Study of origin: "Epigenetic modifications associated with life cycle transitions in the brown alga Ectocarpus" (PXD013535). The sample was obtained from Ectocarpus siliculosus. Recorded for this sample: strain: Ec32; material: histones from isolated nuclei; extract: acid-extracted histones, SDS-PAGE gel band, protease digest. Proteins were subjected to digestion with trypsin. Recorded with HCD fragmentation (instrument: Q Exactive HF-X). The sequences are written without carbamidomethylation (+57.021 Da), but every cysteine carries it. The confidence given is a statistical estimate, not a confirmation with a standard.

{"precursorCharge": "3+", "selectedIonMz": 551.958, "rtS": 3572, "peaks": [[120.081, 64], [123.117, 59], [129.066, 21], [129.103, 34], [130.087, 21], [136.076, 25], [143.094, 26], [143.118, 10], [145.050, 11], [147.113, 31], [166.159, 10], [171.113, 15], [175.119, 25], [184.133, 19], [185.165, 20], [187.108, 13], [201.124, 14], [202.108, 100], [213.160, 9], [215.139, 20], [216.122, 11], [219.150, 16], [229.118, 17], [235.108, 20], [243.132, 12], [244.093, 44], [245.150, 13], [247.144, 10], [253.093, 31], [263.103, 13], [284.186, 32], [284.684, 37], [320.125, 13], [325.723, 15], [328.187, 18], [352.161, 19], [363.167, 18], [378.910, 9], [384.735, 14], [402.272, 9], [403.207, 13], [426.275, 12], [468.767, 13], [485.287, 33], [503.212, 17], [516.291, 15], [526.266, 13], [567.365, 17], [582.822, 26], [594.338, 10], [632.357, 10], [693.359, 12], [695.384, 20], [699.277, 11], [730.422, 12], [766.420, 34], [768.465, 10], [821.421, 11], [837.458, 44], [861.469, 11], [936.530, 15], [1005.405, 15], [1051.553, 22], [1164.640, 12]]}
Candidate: AGDFVLDVAATQYKR
ID confidence: confident
Mods: none
Formula: C74H116N20O23
Theoretical neutral mass: 1652.8522 Da
Intensity explained: 31%
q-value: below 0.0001
From protein: Ubiquinol cytochrome c reductase subunit QCR7 (QCR, D8LK78)
Protein positions: 8-22
Organism: Ectocarpus siliculosus
Neutral mass: 1652.852 Da
Marked peaks: [(175.119, "y1 +R"), (594.338, "y4 +QYK"), (695.384, "y5 +T"), (766.420, "y6 +A"), (837.458, "y7 +A"), (936.530, "y8 +V"), (468.767, "y8^2+"), (1051.553, "y9 +D"), (1164.640, "y10 +L"), (582.822, "y10^2+"), (632.357, "y11^2+ +V"), (129.066, "b2 +AG"), (244.093, "b3 +D"), (320.125, "internal GDF"), (328.187, "internal VLD"), (120.081, "Imm-F"), (136.076, "Imm-Y")]